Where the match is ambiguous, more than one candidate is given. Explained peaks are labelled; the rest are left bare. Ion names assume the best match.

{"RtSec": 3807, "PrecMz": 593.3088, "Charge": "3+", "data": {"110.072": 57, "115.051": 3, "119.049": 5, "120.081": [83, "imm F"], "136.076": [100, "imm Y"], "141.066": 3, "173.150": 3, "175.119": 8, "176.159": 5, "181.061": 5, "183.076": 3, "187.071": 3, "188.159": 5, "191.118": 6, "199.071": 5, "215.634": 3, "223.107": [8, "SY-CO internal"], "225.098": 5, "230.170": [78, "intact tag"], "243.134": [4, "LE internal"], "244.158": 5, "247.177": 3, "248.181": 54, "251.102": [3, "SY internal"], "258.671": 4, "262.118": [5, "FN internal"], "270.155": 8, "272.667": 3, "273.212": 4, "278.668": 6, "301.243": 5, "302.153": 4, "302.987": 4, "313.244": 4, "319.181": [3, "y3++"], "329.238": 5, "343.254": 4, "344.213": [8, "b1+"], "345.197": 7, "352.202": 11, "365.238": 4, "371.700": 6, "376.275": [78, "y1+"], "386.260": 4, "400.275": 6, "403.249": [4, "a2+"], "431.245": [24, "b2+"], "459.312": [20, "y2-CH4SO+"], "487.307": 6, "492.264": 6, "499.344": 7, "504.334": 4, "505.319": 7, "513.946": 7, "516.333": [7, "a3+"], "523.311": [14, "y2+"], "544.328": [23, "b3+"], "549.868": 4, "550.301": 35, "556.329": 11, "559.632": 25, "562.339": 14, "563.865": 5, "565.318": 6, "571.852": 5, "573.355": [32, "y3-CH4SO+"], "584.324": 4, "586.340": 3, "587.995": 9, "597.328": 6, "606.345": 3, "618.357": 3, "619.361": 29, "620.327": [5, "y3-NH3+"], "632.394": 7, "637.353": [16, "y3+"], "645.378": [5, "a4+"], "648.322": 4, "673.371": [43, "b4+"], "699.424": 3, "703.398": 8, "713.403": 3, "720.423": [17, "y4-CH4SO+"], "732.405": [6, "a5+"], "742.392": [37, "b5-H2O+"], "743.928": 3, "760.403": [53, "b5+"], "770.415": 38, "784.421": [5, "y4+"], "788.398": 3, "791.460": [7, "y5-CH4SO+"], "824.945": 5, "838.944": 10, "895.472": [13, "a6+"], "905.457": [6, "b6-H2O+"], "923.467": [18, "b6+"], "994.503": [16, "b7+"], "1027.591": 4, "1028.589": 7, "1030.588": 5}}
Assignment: (+229.16)-NSLESYAFNM(+15.99)K(+229.16)
Probability: 99%
Error: -4.3 ppm

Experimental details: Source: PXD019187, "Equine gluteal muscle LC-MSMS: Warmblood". Source organism: Equus caballus. The sample: strain: Warmblood; material: gluteus medius muscle; mixed groups: myofibrillar myopathy and control horses in one TMT10 set; extract: RIPA buffer protein extract, tryptic peptides. The protease used was trypsin. Mass spectrometer used: Q Exactive HF.